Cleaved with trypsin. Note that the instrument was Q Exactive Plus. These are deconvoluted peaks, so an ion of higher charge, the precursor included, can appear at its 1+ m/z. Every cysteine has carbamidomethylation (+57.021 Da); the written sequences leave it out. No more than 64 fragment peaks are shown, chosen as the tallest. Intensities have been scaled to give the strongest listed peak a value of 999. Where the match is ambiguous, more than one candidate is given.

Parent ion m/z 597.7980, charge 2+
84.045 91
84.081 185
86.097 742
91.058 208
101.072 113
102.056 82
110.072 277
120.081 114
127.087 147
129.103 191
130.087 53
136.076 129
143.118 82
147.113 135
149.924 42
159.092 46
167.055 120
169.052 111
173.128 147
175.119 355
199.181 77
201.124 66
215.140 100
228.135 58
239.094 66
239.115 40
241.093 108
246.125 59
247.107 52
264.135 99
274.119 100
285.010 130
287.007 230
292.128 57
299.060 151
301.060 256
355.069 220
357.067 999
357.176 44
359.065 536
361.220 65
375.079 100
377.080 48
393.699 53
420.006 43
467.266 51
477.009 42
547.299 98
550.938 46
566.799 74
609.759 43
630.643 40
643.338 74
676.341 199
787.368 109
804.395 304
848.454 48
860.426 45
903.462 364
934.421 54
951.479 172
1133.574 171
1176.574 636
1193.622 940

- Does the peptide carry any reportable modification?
  Modifications to report: none.

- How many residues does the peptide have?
  9 amino acid residues.

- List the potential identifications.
  QYVQEWVSR
Certainty: high, 99%

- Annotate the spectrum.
  84.045 imm(E-H2O), 101.072 a1, 102.056 imm(E), 136.076 imm(Y), 159.092 imm(W), 175.119 y1, 264.135 a2, 274.119 b2-H2O, 292.128 b2, 361.220 y3, 393.699 y6-H2O^2+, 547.299 y4, 676.341 y5, 787.368 y6-NH3, 804.395 y6, 903.462 y7

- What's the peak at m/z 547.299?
  At m/z 547.299: y4, corresponding to the last 4 residues (WVSR), charge 1+.

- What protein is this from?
  Acyltransferase (yihG_1, A0A072ZR81), residues 271 to 279; number of other genes with the same peptide: 5.

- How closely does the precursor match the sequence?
  By calculation the m/z is 597.7987, which means an error of -1.2 ppm.

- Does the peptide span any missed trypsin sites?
  None present.